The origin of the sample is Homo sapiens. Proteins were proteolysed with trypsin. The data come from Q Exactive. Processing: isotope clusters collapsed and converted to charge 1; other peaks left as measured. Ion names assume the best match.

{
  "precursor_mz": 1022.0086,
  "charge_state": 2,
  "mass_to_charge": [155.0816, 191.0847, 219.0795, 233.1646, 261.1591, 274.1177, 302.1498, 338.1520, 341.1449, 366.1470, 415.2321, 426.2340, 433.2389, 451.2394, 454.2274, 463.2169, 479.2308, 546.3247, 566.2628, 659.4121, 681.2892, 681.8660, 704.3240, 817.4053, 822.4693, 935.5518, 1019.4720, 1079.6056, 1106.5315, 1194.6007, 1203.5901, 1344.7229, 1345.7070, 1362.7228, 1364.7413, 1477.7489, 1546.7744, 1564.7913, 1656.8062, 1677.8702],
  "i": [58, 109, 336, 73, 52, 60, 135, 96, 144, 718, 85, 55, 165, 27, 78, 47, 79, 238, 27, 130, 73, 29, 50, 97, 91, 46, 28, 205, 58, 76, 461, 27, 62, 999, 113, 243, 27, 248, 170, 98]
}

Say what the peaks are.
1362.7228 (y13+), 366.1470 (b3+), 219.0795 (b2+), 1564.7913 (y15+), 1477.7489 (y14+), 546.3247 (y5+), 1079.6056 (y10+), 433.2389 (y4+), 341.1449 (int PADG), 302.1498 (b3-CH4SO+), 659.4121 (y6+), 191.0847 (a2+), 1677.8702 (y16+), 338.1520 (a3+), 822.4693 (y7+), 415.2321 (y4-H2O+), 479.2308 (b4+), 233.1646 (int FL-CO), 681.2892 (b6+), 1345.7070 (y13-NH3+), 155.0816 (b2-CH4SO+), 261.1591 (int FL), 463.2169 (int FLSD), 935.5518 (y8+), 681.8660 (y13++), 1546.7744 (y15-H2O+), 451.2394 (a4+), 1344.7229 (y13-H2O+), 566.2628 (b5+)

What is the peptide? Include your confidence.
M[Oxidation]AFLSDPADGSLYILGTQK [confident, 99%]

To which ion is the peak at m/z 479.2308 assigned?
Ion b4+ is the peak at m/z 479.2308: the first 4 residues (MAFL), charge 1+.

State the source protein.
Serine/threonine-protein kinase/endoribonuclease IRE2 (ERN2, Q76MJ5), residues 79 to 97.

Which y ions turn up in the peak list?
y4, y5, y6, y7, y8, y10, y13, y14, y15 and y16.

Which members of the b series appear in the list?
b2, b3, b4, b5 and b6.